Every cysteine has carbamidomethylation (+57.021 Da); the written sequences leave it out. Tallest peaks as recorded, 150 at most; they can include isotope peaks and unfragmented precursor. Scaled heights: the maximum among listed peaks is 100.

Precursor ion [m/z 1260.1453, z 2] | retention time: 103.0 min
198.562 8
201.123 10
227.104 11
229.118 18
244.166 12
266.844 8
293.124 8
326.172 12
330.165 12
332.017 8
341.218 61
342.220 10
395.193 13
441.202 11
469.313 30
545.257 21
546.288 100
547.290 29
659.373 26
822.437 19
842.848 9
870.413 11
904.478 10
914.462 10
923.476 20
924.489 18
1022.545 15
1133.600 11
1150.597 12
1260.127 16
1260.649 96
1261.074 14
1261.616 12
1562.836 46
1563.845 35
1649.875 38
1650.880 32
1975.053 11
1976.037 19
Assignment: DLTQSPEVSPTTIQVTYLPSSQK (prob. 99%)
Mods: none
Molecular formula: C110H179N27O40
Calculated mass: 2518.2803 Da
From protein: Protein C1orf43 (C1orf43, Q9BWL3)
Organism: Homo sapiens
Peak labels: y5 546.288, int IQV 341.218, y14 1562.836, y15 1649.875, y14 M+1 1563.845, y15 M+1 1650.880, y5 M+1 547.290, y6 659.373, b5 545.257, y8 923.476, y7 822.437, b2 229.118, y9 1022.545, y10 1150.597, int PEV 326.172, b3 330.165, int PE 227.104, b4-NH3 441.202, y18 1975.053, b8 870.413, int IQV M+1 342.220, a2 201.123

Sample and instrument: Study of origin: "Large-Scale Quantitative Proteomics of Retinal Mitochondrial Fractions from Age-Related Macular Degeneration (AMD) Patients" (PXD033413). The sample was prepared from Homo sapiens. Experimental condition: material: retinal pigment epithelium, organelle-enriched fraction; clinical group: early AMD (Minnesota Grading System stage 2). Digestion of the proteins employed trypsin. Instrument | Orbitrap Fusion Lumos.